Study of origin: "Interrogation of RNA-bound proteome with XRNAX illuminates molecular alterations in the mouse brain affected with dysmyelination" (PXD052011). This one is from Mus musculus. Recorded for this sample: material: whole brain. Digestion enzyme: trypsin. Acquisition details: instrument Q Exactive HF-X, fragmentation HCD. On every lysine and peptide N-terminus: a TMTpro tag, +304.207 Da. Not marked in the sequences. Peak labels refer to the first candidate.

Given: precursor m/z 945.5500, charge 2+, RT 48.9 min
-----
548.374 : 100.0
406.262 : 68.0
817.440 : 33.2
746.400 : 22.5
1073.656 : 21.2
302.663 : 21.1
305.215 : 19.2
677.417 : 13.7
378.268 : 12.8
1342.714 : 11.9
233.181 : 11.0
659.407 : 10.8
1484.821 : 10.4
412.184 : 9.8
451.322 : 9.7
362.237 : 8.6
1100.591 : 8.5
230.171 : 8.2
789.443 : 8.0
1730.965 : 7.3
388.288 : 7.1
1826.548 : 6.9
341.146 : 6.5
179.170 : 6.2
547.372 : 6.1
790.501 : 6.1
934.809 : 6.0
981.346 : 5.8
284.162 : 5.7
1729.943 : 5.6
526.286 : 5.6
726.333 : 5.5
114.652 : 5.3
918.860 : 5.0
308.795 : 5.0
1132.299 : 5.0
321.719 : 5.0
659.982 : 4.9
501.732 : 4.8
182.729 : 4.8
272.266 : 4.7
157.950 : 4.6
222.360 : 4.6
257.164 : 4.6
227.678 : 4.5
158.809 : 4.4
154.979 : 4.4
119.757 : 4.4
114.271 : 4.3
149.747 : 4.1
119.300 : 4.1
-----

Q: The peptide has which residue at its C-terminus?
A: The residue is lysine (K).

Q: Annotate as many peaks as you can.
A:
int. PSV 284.16
cleaved tag 305.22
int. PNE 341.15
a1 378.27
b1 406.26
int. PNEA 412.18
y1 451.32
int. PSVLE 526.29
y2 548.37
y3-H2O 659.41
y3 677.42
b4 746.40
a5 789.44
y4 790.50
b5 817.44
y7 1073.66
b8 1100.59
b10 1342.71
y11 1484.82

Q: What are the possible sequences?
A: TPNEAPSVLEPK [almost certain, 99%]

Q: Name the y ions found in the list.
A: y1, y2, y3, y4, y7 and y11.